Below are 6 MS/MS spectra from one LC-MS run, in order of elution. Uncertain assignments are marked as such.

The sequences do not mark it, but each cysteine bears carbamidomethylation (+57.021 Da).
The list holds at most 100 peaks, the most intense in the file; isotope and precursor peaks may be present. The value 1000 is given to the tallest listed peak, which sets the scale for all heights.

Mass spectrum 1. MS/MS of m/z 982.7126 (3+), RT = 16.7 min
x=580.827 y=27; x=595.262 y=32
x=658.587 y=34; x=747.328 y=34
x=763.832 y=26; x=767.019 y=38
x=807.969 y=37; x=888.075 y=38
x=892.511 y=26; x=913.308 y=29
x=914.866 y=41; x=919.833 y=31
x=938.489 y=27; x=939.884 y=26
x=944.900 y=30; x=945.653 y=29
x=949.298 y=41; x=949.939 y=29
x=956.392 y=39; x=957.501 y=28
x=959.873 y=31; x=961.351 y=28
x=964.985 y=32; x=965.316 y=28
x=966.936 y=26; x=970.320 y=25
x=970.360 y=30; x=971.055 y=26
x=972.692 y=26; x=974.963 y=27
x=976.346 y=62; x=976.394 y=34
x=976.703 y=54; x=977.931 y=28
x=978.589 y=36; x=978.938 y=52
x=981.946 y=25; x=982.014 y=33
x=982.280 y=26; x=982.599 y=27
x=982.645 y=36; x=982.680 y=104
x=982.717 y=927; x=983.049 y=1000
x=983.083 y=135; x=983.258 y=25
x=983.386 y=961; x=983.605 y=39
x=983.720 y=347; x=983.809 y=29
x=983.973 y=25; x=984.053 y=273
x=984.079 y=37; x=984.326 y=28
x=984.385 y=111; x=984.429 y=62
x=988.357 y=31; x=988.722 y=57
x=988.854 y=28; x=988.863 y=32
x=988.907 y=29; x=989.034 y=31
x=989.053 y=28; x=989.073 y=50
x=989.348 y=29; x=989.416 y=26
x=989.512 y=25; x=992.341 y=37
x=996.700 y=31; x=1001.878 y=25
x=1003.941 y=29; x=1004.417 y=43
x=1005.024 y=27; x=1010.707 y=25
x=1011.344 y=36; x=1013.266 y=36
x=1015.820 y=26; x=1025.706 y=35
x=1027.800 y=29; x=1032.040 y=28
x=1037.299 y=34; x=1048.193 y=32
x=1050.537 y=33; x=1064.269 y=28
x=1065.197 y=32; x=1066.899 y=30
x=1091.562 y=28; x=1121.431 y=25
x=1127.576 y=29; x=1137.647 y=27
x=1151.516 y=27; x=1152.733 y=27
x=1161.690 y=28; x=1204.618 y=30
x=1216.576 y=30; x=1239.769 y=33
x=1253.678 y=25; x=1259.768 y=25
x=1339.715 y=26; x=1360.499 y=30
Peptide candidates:
1. GRSTDEY[Phospho]S[Phospho]EADEEEEEEEGKPSRK (very low)
2. GRS[Phospho]TDEY[Phospho]SEADEEEEEEEGKPSRK (very low)
3. GRSTDEY[Phospho]SEADEEEEEEEGKPS[Phospho]RK (very low)
4. GRST[Phospho]DEY[Phospho]SEADEEEEEEEGKPSRK (very low)
Peak assignments (top candidate): 976.70: precursor-H2O+++, 982.72: precursor+++, 983.05: precursor+++ iso1, 983.39: precursor+++ iso2, 983.72: precursor+++ iso3

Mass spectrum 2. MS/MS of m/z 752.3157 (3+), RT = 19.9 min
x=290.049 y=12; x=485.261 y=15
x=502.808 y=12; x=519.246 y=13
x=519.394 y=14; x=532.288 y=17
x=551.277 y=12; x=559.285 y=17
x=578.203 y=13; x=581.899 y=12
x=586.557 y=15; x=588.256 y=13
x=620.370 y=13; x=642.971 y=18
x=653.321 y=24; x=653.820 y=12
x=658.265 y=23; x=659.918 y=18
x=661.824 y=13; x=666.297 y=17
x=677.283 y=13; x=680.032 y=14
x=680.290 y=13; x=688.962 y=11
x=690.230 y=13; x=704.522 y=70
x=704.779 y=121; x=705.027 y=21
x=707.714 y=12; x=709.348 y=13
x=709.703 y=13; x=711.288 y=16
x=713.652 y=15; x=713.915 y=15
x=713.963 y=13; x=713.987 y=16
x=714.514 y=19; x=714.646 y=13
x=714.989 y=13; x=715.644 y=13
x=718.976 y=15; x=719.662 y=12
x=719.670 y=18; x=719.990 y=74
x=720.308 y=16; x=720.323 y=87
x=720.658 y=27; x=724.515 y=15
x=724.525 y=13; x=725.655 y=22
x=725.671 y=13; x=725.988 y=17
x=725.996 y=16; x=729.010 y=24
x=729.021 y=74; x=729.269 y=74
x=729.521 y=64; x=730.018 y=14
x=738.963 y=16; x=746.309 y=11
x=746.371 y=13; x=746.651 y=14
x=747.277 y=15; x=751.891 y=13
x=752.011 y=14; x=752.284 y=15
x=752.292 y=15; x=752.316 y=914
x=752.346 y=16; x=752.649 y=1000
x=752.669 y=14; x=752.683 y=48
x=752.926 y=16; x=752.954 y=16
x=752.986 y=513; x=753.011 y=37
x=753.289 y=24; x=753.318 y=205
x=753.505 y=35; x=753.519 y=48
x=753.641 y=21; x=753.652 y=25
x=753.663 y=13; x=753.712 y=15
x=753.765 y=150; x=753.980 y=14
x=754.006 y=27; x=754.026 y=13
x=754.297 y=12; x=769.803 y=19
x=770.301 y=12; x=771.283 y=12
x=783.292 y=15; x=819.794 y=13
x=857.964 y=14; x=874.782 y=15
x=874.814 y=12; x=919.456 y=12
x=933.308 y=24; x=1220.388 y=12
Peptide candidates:
1. DDTSRY[Phospho]DERPGPS[Phospho]PLPHR (medium)
2. DDTS[Phospho]RYDERPGPS[Phospho]PLPHR (very low)
From protein: U1 small nuclear ribonucleoprotein 70 kDa (SNRNP70, P08621) | Position in protein: 214-231
Peak assignments (top candidate): 519.25: y9++, 653.32: y11-NH3++, 653.82: y11-NH3++ iso1, 658.27: b10++, 661.82: y11++, 719.66: precursor-H3PO4+++, 746.31: precursor-H2O+++, 752.32: precursor+++, 752.65: precursor+++ iso1, 769.80: b13-H3PO4++, 770.30: b13-H3PO4++ iso1, 933.31: b7+

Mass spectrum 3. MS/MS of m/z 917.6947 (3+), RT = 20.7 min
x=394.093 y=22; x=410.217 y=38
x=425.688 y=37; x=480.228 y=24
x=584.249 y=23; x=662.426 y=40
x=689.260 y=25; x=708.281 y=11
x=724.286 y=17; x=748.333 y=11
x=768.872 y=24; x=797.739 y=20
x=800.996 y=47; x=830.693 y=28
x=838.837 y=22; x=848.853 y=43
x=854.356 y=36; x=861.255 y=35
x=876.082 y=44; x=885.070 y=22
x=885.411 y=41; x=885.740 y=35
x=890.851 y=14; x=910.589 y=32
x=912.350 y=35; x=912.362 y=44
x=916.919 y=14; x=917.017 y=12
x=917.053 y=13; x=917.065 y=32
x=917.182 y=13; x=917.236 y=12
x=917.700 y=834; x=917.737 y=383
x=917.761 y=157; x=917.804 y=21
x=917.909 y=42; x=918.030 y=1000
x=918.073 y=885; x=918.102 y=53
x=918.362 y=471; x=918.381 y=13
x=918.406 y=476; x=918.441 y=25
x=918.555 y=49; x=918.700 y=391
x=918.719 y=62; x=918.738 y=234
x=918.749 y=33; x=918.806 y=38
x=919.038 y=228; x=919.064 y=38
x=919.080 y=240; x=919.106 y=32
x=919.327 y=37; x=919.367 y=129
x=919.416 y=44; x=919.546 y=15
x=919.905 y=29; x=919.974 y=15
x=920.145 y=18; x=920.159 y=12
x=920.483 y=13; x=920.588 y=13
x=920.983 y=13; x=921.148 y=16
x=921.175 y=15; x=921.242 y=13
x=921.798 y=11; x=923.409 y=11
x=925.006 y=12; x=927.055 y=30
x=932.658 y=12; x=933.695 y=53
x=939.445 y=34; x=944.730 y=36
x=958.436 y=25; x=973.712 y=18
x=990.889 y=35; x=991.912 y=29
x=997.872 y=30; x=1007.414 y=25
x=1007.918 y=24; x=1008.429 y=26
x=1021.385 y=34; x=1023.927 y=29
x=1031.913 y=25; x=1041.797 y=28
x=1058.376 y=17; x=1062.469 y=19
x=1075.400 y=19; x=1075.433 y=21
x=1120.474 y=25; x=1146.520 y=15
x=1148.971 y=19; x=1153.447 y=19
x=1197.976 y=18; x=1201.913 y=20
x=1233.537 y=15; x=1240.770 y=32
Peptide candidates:
1. Y[Phospho]RTTSSANNPNLMY[Phospho]QDECDRR (low)
2. YRTTS[Phospho]SANNPNLMY[Phospho]QDECDRR (very low)
Peak assignments (top candidate): 689.26: b5+, 724.29: y10-H2O++, 838.84: y12++, 917.70: precursor+++, 1031.91: y16++, 1058.38: b9-NH3+, 1075.43: b9+, 1201.91: b19-H2O++

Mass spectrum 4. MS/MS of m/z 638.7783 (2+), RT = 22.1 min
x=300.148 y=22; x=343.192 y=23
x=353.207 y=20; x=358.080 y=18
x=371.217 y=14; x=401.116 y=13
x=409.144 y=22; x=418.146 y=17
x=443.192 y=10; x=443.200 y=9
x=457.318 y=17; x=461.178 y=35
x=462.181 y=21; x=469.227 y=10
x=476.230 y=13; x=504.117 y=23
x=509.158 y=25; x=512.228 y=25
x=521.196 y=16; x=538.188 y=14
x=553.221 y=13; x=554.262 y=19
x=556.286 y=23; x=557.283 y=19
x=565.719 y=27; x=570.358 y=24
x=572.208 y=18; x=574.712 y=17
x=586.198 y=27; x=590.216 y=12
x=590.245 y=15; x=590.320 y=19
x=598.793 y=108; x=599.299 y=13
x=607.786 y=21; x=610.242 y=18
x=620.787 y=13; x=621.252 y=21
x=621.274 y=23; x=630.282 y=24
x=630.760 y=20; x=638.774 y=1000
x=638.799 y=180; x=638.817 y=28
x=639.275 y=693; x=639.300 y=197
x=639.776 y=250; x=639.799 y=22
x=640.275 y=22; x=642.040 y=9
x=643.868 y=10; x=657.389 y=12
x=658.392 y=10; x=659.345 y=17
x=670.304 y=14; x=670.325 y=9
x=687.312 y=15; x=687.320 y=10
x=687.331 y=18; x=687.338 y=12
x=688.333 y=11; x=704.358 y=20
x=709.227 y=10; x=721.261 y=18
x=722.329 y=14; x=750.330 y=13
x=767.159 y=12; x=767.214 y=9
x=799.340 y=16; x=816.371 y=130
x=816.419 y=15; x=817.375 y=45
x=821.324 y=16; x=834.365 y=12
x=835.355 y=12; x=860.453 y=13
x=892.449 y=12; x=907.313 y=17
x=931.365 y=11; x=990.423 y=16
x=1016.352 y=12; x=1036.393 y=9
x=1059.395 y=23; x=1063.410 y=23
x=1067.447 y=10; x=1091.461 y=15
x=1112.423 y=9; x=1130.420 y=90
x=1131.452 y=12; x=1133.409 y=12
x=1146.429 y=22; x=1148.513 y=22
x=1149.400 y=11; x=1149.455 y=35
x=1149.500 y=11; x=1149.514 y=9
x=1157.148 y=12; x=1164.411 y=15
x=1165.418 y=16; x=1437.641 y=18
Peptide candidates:
1. GRNDLMEY[Phospho]AK (high)
Bond coverage: 7 of 9 | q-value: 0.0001 | From protein: Argininosuccinate synthase (ASS1, P00966) | Position in protein: 156-165
Peak assignments: 443.20: b4+, 461.18: y3+, 462.18: y3+ iso1, 504.12: int MEY[Phospho], 521.20: b8-H2O++, 556.29: b5+, 565.72: b9++, 572.21: y4-H2O+, 590.22: y4+, 638.77: precursor++, 639.28: precursor++ iso1, 639.78: precursor++ iso2, 640.28: precursor++ iso3, 670.30: b6-NH3+, 687.32: b6+, 721.26: y5+, 799.34: b7-NH3+, 816.37: b7+, 817.38: b7+ iso1, 931.37: y7-H2O+, 1059.40: b8+, 1063.41: y8+, 1112.42: b9-H2O+, 1130.42: b9+

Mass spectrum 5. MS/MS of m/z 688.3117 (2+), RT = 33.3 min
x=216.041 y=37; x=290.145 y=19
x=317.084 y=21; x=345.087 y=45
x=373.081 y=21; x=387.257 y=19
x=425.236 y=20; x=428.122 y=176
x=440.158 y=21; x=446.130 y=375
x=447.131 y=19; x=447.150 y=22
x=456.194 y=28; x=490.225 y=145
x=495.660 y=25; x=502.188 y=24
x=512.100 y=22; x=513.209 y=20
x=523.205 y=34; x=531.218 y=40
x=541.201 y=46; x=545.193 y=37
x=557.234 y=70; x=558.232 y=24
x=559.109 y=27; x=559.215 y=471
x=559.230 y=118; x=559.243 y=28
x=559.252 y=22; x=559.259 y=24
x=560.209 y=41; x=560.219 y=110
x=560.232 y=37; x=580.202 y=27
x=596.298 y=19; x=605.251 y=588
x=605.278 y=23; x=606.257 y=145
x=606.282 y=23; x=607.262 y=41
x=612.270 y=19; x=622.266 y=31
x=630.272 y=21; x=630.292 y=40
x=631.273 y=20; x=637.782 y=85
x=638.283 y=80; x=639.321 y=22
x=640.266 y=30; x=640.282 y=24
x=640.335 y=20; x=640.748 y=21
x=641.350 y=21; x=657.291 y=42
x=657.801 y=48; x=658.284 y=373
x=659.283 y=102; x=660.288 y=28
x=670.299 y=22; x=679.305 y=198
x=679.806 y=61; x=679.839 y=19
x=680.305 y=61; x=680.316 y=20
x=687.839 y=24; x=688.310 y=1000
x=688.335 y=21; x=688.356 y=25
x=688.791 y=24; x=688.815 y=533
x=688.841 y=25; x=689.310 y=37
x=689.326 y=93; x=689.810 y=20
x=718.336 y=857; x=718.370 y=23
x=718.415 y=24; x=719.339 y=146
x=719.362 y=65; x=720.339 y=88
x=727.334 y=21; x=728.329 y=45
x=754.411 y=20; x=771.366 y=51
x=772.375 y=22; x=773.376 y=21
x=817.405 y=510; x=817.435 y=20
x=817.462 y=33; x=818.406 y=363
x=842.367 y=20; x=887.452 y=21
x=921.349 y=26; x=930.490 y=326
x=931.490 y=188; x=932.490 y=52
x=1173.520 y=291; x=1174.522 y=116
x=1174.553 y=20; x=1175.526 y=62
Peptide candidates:
1. TTY[Phospho]LVLDEADR (high)
Bond coverage: 8 of 10 | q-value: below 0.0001 | From protein: Probable ATP-dependent RNA helicase DDX5 (DDX5, P17844) | Position in protein: 242-252
Peak assignments: 216.04: Imm-Y(ph), 290.15: y2+, 428.12: b3-H2O+, 446.13: b3+, 447.13: b3+ iso1, 490.23: y4+, 531.22: a4+, 541.20: b4-H2O+, 557.23: int TY[Phospho]LV, 558.23: int TY[Phospho]LV iso1, 559.22: b4+, 605.25: y5+, 606.26: y5+ iso1, 607.26: y5+ iso2, 630.29: a5+, 637.78: y10++, 638.28: y10++ iso1, 639.32: precursor-H3PO4++, 640.27: b5-H2O+, 658.28: b5+, 659.28: b5+ iso1, 660.29: b5+ iso2, 679.31: precursor-H2O++, 679.81: precursor-H2O++ iso1, 680.31: precursor-H2O++ iso2, 688.31: precursor++, 718.34: y6+, 719.34: y6+ iso1, 720.34: y6+ iso2, 771.37: b6+, 772.38: b6+ iso1, 773.38: b6+ iso2, 817.41: y7+, 818.41: y7+ iso1, 930.49: y8+, 931.49: y8+ iso1, 932.49: y8+ iso2, 1173.52: y9+, 1174.52: y9+ iso1, 1175.53: y9+ iso2

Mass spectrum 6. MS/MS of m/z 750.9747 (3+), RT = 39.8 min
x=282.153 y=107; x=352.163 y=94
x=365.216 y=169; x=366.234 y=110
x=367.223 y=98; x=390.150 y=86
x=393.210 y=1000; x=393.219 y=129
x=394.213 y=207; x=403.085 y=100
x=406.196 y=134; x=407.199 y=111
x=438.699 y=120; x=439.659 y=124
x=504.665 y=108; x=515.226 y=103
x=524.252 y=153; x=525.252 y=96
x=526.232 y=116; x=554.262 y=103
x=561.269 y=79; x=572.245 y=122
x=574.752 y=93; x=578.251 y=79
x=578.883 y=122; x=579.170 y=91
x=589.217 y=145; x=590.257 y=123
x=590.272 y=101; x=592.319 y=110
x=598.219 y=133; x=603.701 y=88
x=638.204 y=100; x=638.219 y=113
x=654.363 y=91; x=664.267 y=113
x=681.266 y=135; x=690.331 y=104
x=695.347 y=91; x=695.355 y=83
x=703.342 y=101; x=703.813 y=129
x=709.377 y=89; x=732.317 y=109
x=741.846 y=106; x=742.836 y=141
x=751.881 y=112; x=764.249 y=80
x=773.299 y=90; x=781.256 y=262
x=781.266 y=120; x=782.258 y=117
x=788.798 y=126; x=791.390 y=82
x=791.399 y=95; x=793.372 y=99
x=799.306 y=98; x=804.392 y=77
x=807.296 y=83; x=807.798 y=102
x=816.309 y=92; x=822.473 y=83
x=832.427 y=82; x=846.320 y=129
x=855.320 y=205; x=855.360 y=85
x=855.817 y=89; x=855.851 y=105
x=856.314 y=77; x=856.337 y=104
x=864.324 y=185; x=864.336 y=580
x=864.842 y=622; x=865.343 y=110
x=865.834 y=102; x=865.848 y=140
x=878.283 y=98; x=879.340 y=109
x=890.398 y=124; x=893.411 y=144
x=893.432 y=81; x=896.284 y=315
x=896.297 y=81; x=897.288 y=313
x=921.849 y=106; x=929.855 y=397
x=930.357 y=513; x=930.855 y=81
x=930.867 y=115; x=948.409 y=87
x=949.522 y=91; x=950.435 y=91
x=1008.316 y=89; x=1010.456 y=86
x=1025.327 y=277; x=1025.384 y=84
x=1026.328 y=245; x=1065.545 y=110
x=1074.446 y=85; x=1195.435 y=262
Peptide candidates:
1. [Gln->pyro-Glu]-QPAIMPGQSYGLEDGSCSY[Phospho]K (fairly high)
Bond coverage: 7 of 19 | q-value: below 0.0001 | From protein: Heterogeneous nuclear ribonucleoprotein L (HNRNPL, P14866) | Position in protein: 456-475
Peak assignments: 365.22: a4+, 393.21: b4+, 394.21: b4+ iso1, 524.25: b5+, 525.25: b5+ iso1, 589.22: y10-H2O++, 590.26: int PGQSYG, 598.22: y10++, 781.26: y6+, 782.26: y6+ iso1, 807.30: y14-NH3++, 807.80: y14-NH3++ iso1, 855.32: y15-H2O++, 855.82: y15-H2O++ iso1, 856.31: y15-H2O++ iso2, 864.34: y15++, 864.84: y15++ iso1, 865.34: y15++ iso2, 865.85: y15++ iso3, 878.28: y7-H2O+, 893.41: b9+, 896.28: y7+, 897.29: y7+ iso1, 929.86: y16++, 930.36: y16++ iso1, 930.86: y16++ iso2, 1025.33: y8+, 1026.33: y8+ iso1, 1195.44: y10+

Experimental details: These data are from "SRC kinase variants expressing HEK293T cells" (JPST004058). Sample organism: Homo sapiens. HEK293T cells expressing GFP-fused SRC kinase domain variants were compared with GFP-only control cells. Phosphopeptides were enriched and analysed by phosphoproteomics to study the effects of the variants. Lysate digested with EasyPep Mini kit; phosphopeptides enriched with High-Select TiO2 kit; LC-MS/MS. Sample conditions: strain: HEK293T; material: cell lysate; extract: TiO2 phosphopeptide enrichment. Digestion: trypsin.